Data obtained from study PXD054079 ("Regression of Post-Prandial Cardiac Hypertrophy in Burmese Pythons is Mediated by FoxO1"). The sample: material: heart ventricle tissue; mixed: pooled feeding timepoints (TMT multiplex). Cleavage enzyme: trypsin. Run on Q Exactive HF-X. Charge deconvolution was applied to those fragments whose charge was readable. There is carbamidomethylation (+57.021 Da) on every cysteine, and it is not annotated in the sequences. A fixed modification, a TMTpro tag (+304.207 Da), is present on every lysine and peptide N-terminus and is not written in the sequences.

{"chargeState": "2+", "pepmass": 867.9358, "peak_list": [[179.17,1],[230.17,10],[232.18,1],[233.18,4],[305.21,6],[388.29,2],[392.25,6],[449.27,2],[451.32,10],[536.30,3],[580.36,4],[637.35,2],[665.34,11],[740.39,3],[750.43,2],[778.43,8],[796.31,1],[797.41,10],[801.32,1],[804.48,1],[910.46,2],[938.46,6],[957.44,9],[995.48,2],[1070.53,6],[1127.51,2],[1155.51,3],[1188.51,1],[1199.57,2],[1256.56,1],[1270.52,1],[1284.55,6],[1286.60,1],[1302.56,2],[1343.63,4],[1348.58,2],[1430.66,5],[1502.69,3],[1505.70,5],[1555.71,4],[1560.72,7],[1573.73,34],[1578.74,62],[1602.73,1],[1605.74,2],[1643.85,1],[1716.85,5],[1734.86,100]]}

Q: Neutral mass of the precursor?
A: Using (m/z − 1.00728) × 2, the mass is 1733.857 Da.

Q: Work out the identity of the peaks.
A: 451.32 (y1); 580.36 (y2); 740.39 (y3); 797.41 (y4); 957.44 (y5); 1070.53 (y6); 1199.57 (y7); 1286.60 (y8); 1343.63 (y9); 392.25 (b1); 449.27 (b2); 536.30 (b3); 665.34 (b4); 778.43 (b5); 938.46 (b6); 995.48 (b7); 1155.51 (b8); 1284.55 (b9); 637.35 (a4); 750.43 (a5); 910.46 (a6); 1127.51 (a8); 1256.56 (a9); 1734.86 (prec); 305.21 (cleaved tag)

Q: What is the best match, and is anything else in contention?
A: SGSELCGCEK, very high

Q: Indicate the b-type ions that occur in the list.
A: b1, b2, b3, b4, b5, b6, b7, b8 and b9.

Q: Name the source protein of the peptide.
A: Voltage-dependent calcium channel subunit alpha-2/delta-1 (CACNA2D1, A0A9F2WE81), residues 745 to 754.